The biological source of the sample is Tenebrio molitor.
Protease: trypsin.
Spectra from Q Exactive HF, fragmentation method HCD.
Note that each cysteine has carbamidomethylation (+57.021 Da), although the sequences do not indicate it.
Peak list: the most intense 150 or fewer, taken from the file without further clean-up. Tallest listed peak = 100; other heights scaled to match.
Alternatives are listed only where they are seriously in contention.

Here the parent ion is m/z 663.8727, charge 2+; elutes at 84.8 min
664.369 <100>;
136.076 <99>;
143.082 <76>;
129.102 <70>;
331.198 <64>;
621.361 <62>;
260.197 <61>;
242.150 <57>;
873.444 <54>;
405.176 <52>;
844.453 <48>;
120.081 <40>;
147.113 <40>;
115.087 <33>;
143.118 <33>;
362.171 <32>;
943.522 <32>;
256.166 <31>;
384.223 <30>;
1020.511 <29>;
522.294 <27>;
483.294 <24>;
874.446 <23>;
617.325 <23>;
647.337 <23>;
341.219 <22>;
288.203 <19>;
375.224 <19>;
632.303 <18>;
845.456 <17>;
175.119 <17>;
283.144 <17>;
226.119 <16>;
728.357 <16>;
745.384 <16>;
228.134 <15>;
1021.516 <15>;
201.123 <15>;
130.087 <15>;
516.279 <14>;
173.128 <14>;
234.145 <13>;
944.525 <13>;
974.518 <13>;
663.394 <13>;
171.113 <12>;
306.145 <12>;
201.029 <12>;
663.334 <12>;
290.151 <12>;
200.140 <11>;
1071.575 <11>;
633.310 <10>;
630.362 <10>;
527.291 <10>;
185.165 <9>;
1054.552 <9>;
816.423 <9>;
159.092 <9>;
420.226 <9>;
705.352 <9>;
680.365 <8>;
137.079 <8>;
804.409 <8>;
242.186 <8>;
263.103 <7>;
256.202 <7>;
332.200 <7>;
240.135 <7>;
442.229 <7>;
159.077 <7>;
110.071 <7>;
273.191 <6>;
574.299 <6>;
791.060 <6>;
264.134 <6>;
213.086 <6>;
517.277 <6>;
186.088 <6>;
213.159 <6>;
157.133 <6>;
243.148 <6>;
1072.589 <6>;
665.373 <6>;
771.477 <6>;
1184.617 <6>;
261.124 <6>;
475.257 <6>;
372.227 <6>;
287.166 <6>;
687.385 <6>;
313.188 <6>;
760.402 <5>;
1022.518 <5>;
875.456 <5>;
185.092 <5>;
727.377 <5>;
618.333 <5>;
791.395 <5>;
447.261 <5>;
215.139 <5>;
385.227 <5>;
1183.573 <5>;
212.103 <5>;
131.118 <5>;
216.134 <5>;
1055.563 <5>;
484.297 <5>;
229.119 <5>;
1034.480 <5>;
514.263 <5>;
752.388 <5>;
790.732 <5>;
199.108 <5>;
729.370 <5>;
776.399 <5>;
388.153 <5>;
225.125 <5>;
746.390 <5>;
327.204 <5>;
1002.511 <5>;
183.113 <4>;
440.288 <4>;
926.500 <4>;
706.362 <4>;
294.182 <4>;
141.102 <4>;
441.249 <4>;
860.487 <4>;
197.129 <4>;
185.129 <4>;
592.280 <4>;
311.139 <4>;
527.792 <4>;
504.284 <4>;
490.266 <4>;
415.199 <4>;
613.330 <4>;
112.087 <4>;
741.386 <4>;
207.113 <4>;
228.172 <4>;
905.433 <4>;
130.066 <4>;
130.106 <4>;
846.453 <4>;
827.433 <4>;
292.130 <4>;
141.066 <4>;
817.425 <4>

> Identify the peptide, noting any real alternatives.
[Carbamyl]-VIQVVQTGQPSK
Est. probability: 90%

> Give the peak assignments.
143.082 = b(1), 129.102 = y(1)-H2O, 331.198 = y(3), 844.453 = y(8), 147.113 = y(1), 115.087 = a(1), 943.522 = y(9), 256.166 = b(2), 384.223 = b(3), 483.294 = b(4), 617.325 = y(6), 341.219 = internal IQV, 845.456 = y(8) isotope, 728.357 = y(7)-NH3, 745.384 = y(7), 130.087 = y(1)-NH3, 516.279 = y(5), 234.145 = y(2), 944.525 = y(9) isotope, 1071.575 = y(10), 527.291 = y(10)-H2O 2+, 1054.552 = y(10)-NH3, 332.200 = y(3) isotope, 442.229 = y(4)-NH3, 517.277 = y(5) isotope, 313.188 = y(3)-H2O, 727.377 = y(7)-H2O, 618.333 = y(6) isotope, 385.227 = b(3) isotope, 216.134 = y(2)-H2O, 1055.563 = y(10)-NH3 isotope, 484.297 = b(4) isotope, 746.390 = y(7) isotope, 327.204 = internal QVV, 440.288 = internal IQVV, 926.500 = y(9)-NH3, 441.249 = y(4)-H2O, 527.792 = y(10)-H2O 2+ isotope, 228.172 = a(2), 130.106 = y(1)-H2O isotope, 846.453 = y(8) 2nd isotope, 827.433 = y(8)-NH3

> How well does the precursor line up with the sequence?
Calculated m/z: 663.8724; error: +0.4 ppm.

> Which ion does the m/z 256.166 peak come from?
m/z 256.166: b(2), the first 2 residues (VI), charge 1+.

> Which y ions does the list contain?
y1, y2, y3, y5, y6, y7, y8, y9 and y10.

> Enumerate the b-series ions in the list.
b1, b2, b3 and b4.